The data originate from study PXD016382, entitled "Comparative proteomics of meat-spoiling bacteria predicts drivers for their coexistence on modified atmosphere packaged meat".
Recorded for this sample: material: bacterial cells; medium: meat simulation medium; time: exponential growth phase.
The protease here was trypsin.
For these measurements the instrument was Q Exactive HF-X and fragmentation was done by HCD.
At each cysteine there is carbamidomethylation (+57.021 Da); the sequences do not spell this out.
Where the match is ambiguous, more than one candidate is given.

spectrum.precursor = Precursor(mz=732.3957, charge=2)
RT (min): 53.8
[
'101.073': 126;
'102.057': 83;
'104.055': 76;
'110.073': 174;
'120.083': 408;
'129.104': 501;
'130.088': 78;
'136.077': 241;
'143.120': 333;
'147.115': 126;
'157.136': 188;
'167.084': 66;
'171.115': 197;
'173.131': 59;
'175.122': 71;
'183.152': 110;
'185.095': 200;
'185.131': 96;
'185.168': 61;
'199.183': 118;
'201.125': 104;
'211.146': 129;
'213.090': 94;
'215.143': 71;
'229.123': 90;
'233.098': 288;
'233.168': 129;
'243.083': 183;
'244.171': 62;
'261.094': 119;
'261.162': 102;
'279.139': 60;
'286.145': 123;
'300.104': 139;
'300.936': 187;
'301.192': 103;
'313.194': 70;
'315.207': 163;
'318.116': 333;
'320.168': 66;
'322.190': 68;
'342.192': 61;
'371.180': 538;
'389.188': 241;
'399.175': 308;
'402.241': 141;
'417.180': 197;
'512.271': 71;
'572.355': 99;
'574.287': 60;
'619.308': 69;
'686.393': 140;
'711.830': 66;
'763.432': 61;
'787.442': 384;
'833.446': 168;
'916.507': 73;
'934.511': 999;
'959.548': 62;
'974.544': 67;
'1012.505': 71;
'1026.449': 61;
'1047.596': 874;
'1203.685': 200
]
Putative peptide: EMGVIFTNGLTGPK
Probability: 99%
Theoretical neutral mass: 1462.7490 Da; Error: +19.0 ppm; Cleavages seen: 11 of 13; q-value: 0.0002; Species: Carnobacterium maltaromaticum; Order taken from the database: E1-M2, G9-L10
What each peak is:
147.115 y1
244.171 y2
301.192 y3
402.241 y4
572.355 y6
686.393 y7
787.442 y8
934.511 y9
1047.596 y10
1203.685 y12
261.094 b2
318.116 b3
417.180 b4
129.104 y1-H2O
130.088 y1-NH3
916.507 y9-H2O
243.083 b2-H2O
300.104 b3-H2O
399.175 b4-H2O
102.057 a1
233.098 a2
389.188 a4
143.120 GL-CO internal
171.115 GL internal
215.143 LT internal
233.168 IF-CO internal
261.162 IF internal
104.055 M immonium
120.083 F immonium